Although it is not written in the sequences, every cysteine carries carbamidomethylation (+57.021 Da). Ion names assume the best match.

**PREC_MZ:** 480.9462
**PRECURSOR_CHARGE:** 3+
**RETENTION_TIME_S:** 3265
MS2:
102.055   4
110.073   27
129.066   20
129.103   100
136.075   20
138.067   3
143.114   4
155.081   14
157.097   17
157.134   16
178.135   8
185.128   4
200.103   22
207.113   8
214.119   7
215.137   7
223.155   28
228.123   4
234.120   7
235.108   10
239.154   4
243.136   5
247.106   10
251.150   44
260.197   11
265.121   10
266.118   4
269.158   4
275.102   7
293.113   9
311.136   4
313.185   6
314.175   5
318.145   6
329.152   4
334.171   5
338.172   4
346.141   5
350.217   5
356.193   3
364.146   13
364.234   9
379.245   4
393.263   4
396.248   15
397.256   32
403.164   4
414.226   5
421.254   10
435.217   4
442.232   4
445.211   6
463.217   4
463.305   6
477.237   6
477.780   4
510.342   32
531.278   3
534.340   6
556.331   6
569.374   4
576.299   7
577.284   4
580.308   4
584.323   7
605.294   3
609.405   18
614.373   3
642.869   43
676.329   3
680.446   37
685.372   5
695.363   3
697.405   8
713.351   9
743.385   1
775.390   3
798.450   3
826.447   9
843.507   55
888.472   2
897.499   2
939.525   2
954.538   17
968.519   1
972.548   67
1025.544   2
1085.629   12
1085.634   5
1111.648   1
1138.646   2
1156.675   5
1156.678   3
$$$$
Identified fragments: y2 +LK 260.20 | y3 +H 397.26 | y4 +L 510.34 | y5 +V 609.41 | y6 +A 680.45 | y7 +Y 843.51 | y8 +E 972.55 | y9 +I 1085.63 | y10 +A 1156.68 | y12^2+ +GA 642.87 | b2 +GV 157.10 | b3 +G 214.12 | b5 +AA 356.19 | y3-18 379.25 | y8-18 954.54 | b7-18 580.31 | a2 129.10 | internal-GA 129.07 | internal-AI-28 157.13 | internal-AI 185.13 | internal-GAA 200.10 | internal-YA-28 207.11 | internal-IE-28 215.14 | internal-LH-28 223.16 | internal-YA 235.11 | internal-IE 243.14 | internal-LH 251.15 | internal-EY-18 275.10 | internal-EY 293.11 | internal-GAAI 313.19 | internal-VLH 350.22 | internal-LHL 364.23 | internal-AVLH 421.25 | internal-EYAV 463.22 | internal-VLHL 463.31 | internal-AIEY 477.24 | imm(E) 102.06 | imm(H) 110.07 | imm(Y) 136.08
Sequence: GVGAAIEYAVLHLK
Certainty: 0.99
Modified residues: none | Chemical formula: C67H109N17O18 | Theoretical neutral mass: 1439.8136 Da | Precursor neutral mass: 1439.817 Da | Order not fixed by the main ion series: G1-V2, L13-K14

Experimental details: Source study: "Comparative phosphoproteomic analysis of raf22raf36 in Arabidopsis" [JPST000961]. Source species: Arabidopsis thaliana. The proteins were cleaved with trypsin. Instrument of acquisition: TripleTOF 5600.